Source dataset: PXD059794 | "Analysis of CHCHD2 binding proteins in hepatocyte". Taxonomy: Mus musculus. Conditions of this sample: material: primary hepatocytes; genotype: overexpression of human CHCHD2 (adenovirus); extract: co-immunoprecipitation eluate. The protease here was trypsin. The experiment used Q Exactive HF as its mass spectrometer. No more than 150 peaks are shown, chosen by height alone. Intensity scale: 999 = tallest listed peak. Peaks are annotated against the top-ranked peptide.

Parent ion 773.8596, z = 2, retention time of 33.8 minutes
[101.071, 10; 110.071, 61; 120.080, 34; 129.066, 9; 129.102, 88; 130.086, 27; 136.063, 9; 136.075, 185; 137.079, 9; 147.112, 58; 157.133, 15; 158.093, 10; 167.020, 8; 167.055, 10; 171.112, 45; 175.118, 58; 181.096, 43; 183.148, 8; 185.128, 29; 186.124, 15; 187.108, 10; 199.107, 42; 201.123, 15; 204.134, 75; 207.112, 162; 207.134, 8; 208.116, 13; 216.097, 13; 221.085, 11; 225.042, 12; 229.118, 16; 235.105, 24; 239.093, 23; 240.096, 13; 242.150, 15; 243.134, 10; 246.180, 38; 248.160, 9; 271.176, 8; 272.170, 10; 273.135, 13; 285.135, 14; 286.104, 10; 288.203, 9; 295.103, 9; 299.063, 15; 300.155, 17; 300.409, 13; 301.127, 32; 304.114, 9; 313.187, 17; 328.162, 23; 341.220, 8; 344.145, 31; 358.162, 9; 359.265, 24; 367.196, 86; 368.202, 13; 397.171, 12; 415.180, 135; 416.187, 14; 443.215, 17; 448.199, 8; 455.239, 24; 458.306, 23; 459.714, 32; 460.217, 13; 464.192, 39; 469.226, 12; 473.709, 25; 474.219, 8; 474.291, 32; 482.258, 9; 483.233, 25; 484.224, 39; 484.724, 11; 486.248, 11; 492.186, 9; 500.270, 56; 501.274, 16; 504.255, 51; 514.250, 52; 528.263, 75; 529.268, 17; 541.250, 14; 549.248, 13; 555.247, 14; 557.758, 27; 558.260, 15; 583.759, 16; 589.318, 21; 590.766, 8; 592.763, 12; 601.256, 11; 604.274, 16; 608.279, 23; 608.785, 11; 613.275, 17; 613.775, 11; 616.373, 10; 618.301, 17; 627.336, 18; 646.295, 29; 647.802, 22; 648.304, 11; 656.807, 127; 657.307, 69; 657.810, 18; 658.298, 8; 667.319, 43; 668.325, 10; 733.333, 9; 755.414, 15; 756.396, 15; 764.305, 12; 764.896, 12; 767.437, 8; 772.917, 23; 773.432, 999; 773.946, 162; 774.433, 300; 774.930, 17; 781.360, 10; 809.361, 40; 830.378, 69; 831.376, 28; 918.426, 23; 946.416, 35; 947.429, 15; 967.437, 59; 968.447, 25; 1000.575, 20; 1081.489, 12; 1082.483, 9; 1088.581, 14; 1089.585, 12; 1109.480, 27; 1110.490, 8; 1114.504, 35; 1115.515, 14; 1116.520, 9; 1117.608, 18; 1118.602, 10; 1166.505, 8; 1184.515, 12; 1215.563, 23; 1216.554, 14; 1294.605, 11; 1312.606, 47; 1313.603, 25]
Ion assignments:
- y1 +K, 147.112
- y2 +G, 204.134
- y3 +Y, 367.196
- y4 +H, 504.255
- y5 +Y, 667.319
- y6 +Y, 830.378
- y7 +H, 967.437
- y7++, 484.224
- y8 +F, 1114.504
- y8++, 557.758
- y9 +T, 1215.563
- y9++, 608.279
- y10 +P, 1312.606
- y10++, 656.807
- b2 +AY, 235.105
- b9++, 590.766
- y1-H2O, 129.102
- y1-NH3, 130.086
- y2-H2O, 186.124
- y2-NH3, 187.108
- y4-H2O, 486.248
- y8-NH3++, 549.248
- y10-H2O, 1294.605
- y10-H2O++, 647.802
- a2, 207.112
- internal PT-CO, 171.112
- internal PT-H2O, 181.096
- internal PT, 199.107
- internal HY-CO, 273.135
- internal FH, 285.135
- internal HY, 301.127
- internal FHY, 448.199
- internal HYY, 464.192
- internal PTFH, 483.233
- internal PTFHY, 646.295
- internal PTFHYY, 809.361
- imm. H, 110.071
- imm. F, 120.080
- imm. Y, 136.075
- imm. Y M+1, 137.079
- a2 M+1, 208.116
- y3 M+1, 368.202
- y7++ M+1, 484.724
- y8++ M+1, 558.260
- y9++ M+1, 608.785
- y10-H2O++ M+1, 648.304
- y10++ M+1, 657.307
- y10++ M+2, 657.810
- y5 M+1, 668.325
- y6 M+1, 831.376
- y7 M+1, 968.447
- y8 M+1, 1115.515
- y8 M+2, 1116.520
- y10 M+1, 1313.603
Proposed sequence: AYPTFHYYHYGK (prob. 99%)
Formula: C77H95N17O18
Precursor error: +0.4 ppm
Intensity explained: 39%
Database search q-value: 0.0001
Protein: Protein disulfide-isomerase A5 (Pdia5, Q921X9)
Taxon: Mus musculus
Measured neutral mass: 1545.705 Da
Order not fixed by the main ion series: A1-Y2